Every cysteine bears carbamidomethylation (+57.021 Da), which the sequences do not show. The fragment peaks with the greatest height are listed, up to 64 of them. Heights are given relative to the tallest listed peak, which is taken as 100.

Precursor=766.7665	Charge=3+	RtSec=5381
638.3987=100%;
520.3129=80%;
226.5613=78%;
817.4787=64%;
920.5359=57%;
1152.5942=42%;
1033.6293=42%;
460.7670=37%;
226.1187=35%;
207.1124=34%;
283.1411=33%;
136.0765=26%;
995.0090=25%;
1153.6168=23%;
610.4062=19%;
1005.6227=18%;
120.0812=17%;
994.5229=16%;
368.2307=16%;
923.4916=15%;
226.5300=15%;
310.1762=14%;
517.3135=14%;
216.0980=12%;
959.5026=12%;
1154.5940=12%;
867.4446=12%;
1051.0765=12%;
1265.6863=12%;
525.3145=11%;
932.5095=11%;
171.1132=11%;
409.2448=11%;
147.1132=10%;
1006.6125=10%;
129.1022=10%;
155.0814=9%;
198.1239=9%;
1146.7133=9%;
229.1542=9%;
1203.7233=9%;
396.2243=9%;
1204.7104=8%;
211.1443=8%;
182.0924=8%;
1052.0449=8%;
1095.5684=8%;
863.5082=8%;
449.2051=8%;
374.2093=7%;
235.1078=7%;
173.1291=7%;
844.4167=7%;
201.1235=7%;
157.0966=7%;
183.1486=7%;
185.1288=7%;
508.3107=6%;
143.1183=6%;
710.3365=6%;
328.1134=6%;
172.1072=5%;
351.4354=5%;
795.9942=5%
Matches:
  RVPTALPQGLLGYDPSLPLYK [0.99]
Chemical formula: C108H172N26O29 | Theoretical neutral mass: 2297.2784 Da | Bond coverage: 13 of 20 | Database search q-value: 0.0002 | Species: Fervidobacterium changbaicum | Order not shown by the fragments: R1-A5, P15-L17, P18-L19
Labelled peaks: b6 = 638.3987, y4 = 520.3129, y7 = 817.4787, b9 = 920.5359, y10 = 1152.5942, b10 = 1033.6293, b9 2+ = 460.7670, int(PQ) = 226.1187, int(PQG) = 283.1411, immonium Y = 136.0765, a6 = 610.4062, a10 = 1005.6227, b7 2+ = 368.2307, y2 = 310.1762, b10 2+ = 517.3135, y11 = 1265.6863, b5 = 525.3145, y8 = 932.5095, int(GL) = 171.1132, y7 2+ = 409.2448, y1 = 147.1132, y1-H2O = 129.1022, int(PQ-CO) = 198.1239, b11 = 1146.7133, b12 = 1203.7233, int(LPQG) = 396.2243, int(LP) = 211.1443, y9 = 1095.5684, b8 = 863.5082, int(LGYD) = 449.2051, int(PLY) = 374.2093, int(SL-CO) = 173.1291, int(SL) = 201.1235, int(LP-CO) = 183.1486, int(AL) = 185.1288, b10-H2O 2+ = 508.3107, int(GL-CO) = 143.1183

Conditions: The sample was prepared from Fervidobacterium changbaicum. Experimental condition: strain: CBS-1; genome: CP026721. Peptides were produced with trypsin as the protease. Instrument: Orbitrap Exploris 480.